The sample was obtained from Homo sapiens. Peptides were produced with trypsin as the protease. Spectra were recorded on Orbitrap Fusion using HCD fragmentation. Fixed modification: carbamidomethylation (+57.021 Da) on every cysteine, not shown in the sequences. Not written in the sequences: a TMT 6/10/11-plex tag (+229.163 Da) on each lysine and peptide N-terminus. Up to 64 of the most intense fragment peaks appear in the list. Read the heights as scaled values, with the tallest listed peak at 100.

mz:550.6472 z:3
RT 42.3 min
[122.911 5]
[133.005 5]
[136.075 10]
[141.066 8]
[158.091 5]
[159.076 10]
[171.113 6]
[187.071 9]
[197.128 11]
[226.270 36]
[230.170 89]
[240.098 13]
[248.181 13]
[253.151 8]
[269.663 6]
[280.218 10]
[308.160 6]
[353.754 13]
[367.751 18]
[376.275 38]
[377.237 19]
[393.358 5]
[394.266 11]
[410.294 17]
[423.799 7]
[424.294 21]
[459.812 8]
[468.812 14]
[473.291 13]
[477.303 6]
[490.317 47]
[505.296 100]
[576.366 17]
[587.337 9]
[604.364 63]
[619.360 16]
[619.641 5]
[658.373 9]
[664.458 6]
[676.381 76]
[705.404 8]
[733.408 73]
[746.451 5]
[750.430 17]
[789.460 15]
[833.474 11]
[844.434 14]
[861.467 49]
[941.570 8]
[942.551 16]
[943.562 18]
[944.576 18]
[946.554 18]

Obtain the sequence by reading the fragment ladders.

The precursor ion at m/z 550.6472 carries charge 3+, so its neutral mass is 1648.920 Da.

In the y series, reading runs from the C-terminus and begins at water plus a proton (19.018):
y1 376.275: +357.257 = K(+229.16)
y2 490.317: +114.042 = N
y3 619.360: +129.043 = E
y4 676.381: +57.021 = G
y5 789.460: +113.079 = L/I
Remainder from the last y ion to MH+: 860.47 = a gap of unknown composition

Series: b; read from: N-terminus; start: a proton (1.007):
b1 377.237: +376.230 = F with the terminal +229.16
b2 505.296: +128.059 = Q
b3 604.364: +99.068 = V
b4 733.408: +129.044 = E
b5 861.467: +128.059 = Q

The peptide matched here is FQVEQIGENK; its mass is calculated as 1648.919 Da. The masses do not tell L from I, so that choice is not read from the ladders.

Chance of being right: 99%
Matched peaks:
505.296: b2
230.170: whole tag
676.381: y4
733.408: b4
604.364: b3
861.467: b5
490.317: y2
376.275: y1
377.237: b1
576.366: a3
619.360: y3
789.460: y5
844.434: b5-NH3
473.291: y2-NH3
833.474: a5
159.076: GE-CO internal
187.071: GE internal
587.337: b3-NH3
658.373: y4-H2O
477.303: a2
171.113: IG internal